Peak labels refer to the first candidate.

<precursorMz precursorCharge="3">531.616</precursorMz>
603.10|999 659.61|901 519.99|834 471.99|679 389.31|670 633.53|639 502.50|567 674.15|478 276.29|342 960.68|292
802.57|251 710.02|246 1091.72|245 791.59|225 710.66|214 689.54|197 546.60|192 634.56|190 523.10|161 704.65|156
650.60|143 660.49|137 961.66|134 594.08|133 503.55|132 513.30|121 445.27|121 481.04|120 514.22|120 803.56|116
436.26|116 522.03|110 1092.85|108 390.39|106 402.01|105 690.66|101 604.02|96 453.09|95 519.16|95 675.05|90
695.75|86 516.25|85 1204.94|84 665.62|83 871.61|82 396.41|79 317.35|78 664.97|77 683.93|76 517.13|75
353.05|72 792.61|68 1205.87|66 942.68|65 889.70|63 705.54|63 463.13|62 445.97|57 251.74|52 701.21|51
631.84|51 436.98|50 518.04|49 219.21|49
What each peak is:
219.21,a2
251.74,y4++
276.29,y2
353.05,y6++
389.31,y3
390.39,y3 13C
396.41,y7++
402.01,b7++
445.27,b8++
453.09,y8++
471.99,b9-H2O++
481.04,b9++
502.50,y4
503.55,y4 13C
546.60,b10++
594.08,b11-H2O++
603.10,b11++
633.53,y5
634.56,y5 13C
650.60,b12-H2O++
659.61,b12++
664.97,y12-H2O++
674.15,y12++
689.54,b6
690.66,b6 13C
701.21,b13-H2O++
704.65,y6
705.54,y6 13C
710.02,b13++
791.59,y7
792.61,y7 13C
802.57,b7
803.56,b7 13C
871.61,b8-H2O
889.70,b8
942.68,b9-H2O
960.68,b9
961.66,b9 13C
1091.72,b10
1092.85,b10 13C
Peptide call: VFSPEEISAMILTR
Conf.: 99%
Modified residues: none
Share of listed intensity explained: 76%
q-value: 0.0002

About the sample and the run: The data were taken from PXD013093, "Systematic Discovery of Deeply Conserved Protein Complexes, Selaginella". Sample from Selaginella moellendorffii. Conditions of this sample: run type: fraction series; material: green tissue; extract: native protein extract, size exclusion chromatography; fraction: SEC fraction 23. The digest was prepared with trypsin. Instrument for these spectra: Orbitrap Fusion Lumos. MS2 resolution: low (0.5 m/z tolerance).